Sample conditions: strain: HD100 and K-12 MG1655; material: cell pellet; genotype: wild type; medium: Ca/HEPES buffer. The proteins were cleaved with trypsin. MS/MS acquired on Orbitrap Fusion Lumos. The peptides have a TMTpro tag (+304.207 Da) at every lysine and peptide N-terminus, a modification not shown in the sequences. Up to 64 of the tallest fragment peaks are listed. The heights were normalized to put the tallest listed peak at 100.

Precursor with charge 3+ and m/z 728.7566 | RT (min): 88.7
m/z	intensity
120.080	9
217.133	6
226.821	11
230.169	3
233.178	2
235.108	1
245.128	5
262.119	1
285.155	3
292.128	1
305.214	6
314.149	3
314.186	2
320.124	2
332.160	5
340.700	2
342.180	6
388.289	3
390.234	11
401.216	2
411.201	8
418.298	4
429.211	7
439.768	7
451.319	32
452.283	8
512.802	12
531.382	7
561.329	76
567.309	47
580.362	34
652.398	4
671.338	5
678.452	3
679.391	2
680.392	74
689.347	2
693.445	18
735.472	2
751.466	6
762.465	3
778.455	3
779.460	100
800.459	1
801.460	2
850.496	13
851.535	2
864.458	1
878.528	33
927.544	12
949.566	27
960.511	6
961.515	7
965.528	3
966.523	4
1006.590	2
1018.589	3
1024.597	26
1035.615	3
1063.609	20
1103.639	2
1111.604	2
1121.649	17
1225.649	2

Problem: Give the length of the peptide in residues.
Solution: Residues: 14.

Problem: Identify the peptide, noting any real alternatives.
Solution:
* FDIVVANPPFSLEK [0.99]

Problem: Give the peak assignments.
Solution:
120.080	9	immonium F
217.133	6	internal PF-CO
226.821	11	?
230.169	3	?
233.178	2	?
235.108	1	internal FS
245.128	5	internal PF
262.119	1	?
285.155	3	internal VAN
292.128	1	?
305.214	6	whole tag
314.149	3	internal PFS-H2O
314.186	2	?
320.124	2	?
332.160	5	internal PFS
340.700	2	?
342.180	6	internal PPF
388.289	3	?
390.234	11	?
401.216	2	?
411.201	8	?
418.298	4	?
429.211	7	internal PPFS
439.768	7	?
451.319	32	y1
452.283	8	b1
512.802	12	y6++
531.382	7	?
561.329	76	y7++
567.309	47	b2
580.362	34	y2
652.398	4	a3
671.338	5	internal PPFSLE
678.452	3	?
679.391	2	?
680.392	74	b3
689.347	2	?
693.445	18	y3
735.472	2	?
751.466	6	a4
762.465	3	y4-H2O
778.455	3	?
779.460	100	b4
800.459	1	?
801.460	2	?
850.496	13	?
851.535	2	?
864.458	1	?
878.528	33	b5
927.544	12	y5
949.566	27	b6
960.511	6	?
961.515	7	?
965.528	3	?
966.523	4	?
1006.590	2	y6-H2O
1018.589	3	?
1024.597	26	y6
1035.615	3	a7
1063.609	20	b7
1103.639	2	y7-H2O
1111.604	2	?
1121.649	17	y7
1225.649	2	?

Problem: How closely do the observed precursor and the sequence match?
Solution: Error in ppm: -0.4 (calculated m/z 728.7569).

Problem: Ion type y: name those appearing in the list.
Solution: y1, y2, y3, y5, y6 and y7.